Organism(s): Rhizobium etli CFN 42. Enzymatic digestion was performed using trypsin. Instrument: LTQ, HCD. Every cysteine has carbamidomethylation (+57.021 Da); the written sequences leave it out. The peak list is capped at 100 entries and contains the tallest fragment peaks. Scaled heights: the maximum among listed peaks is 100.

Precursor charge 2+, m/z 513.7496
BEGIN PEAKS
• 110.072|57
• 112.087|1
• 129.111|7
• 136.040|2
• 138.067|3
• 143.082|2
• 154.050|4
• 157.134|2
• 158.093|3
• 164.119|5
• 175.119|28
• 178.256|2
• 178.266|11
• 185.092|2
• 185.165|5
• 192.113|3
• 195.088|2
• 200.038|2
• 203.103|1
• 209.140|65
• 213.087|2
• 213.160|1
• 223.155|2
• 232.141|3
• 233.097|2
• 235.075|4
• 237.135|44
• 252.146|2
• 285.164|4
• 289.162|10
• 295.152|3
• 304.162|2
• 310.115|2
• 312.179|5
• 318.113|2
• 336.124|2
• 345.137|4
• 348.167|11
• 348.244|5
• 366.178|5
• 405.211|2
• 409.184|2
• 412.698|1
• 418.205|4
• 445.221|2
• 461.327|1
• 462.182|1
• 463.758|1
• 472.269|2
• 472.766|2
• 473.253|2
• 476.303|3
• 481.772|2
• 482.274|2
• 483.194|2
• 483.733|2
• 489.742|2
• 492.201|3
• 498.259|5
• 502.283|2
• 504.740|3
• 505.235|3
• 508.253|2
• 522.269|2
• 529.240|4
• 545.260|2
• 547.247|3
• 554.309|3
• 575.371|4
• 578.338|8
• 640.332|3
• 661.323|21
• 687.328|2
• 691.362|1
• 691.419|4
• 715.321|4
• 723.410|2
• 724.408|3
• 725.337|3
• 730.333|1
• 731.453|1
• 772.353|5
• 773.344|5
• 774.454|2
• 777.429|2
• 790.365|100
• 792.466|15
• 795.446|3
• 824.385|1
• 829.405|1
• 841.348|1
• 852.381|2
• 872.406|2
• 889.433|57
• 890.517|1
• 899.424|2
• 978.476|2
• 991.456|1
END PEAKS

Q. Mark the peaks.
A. 110.07 H immonium, 112.09 R-17 immonium, 158.09 y1-17, 175.12 y1, 209.14 a2, 237.14 b2, 295.15 y2-17, 312.18 y2, 348.17 b3-18, 366.18 b3, 445.22 y6(2+), 498.26 y3, 504.74 p-18(2+), 505.24 p-17(2+), 529.24 b4, 661.32 y4, 687.33 a5, 715.32 b5, 772.35 y5-18, 773.34 y5-17, 790.37 y5, 824.39 a6, 852.38 b6, 872.41 y6-17, 889.43 y6

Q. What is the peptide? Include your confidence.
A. {"HVEYWHR": "99%"}

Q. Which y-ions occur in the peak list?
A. y1, y2, y3, y4, y5 and y6.

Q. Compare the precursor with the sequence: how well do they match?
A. The calculated value is m/z 513.7489, and the resulting error is +1.5 ppm.

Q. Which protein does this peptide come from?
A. YciI-related domain-containing protein (NXC12_CH04043, A0AAN1BJ10), residues 30 to 36 (other genes whose proteins hold it: 1).